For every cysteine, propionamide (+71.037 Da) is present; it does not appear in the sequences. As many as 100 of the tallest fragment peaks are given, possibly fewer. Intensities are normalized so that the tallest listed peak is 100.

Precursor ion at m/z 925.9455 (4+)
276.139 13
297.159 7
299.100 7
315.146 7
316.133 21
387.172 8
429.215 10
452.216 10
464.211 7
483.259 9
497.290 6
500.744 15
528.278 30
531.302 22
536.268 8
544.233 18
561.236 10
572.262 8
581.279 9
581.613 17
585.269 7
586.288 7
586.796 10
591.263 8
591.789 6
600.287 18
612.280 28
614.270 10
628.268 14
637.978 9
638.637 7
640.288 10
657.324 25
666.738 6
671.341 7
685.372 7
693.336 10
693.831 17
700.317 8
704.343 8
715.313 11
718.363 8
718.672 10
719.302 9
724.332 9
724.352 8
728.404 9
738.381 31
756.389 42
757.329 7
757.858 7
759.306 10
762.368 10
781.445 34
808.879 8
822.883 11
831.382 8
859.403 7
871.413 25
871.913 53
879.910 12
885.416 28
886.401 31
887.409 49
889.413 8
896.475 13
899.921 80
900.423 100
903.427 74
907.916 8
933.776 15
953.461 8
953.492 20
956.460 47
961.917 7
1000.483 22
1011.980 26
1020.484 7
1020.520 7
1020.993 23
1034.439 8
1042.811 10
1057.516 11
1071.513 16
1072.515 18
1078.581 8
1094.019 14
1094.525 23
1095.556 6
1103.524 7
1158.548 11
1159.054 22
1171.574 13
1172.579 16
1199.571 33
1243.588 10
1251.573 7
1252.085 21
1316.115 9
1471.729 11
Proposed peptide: IAGTNAEVM(ox)PAQWEFQIGPCEGISMGDHLWVAR
ID confidence: confident, 99%
Competing matches: nothing close
Mods: oxidation on M9; Calculated mass: 3699.7272 Da; Precursor error: +6.9 ppm; Intensity explained: 60%; Cleavages seen: 21 of 32; Protein's organism: Homo sapiens; Observed mass: 3699.753 Da; Order not fixed by the main ion series: I1-A2, G3-A6, C20-E21, G22-I23, S24-M25, H28-L29, W30-R33
Assigned peaks:
900.423	y16^2 13C
899.921	y16^2
903.427	b9
956.460	y17^2
756.389	b8
781.445	y6
1199.571	b12
886.401	b9-NH3
738.381	b8-H2O
528.278	b6
612.280	PAQWE internal
885.416	b9-H2O
1011.980	y18-NH3^2
657.324	b7
871.413	y15^2
1094.525	y19^2 13C
1159.054	y20^2 13C
1000.483	b10
531.302	y4
316.133	M(ox)PA internal
953.492	y8
600.287	y16^3
1072.515	b11 13C
581.613	y15^3 13C
1172.579	y10 13C
1071.513	b11
1094.019	y19^2
1171.574	y10
896.475	y7
879.910	y31^4
822.883	y14^2
1158.548	y20^2
640.288	b7-NH3
637.978	y17^3
581.279	y15^3
671.341	y12^2
586.288	y10^2
1020.484	y18^2
315.146	QW internal
1251.573	y21^2

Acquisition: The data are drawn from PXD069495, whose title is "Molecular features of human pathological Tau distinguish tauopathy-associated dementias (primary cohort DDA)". Species sampled: Homo sapiens. Sample conditions: material: cerebral cortex; clinical group: Alzheimer disease; extract: sarkosyl-insoluble fraction. Proteins were proteolysed with trypsin. Instrument used: timsTOF Pro.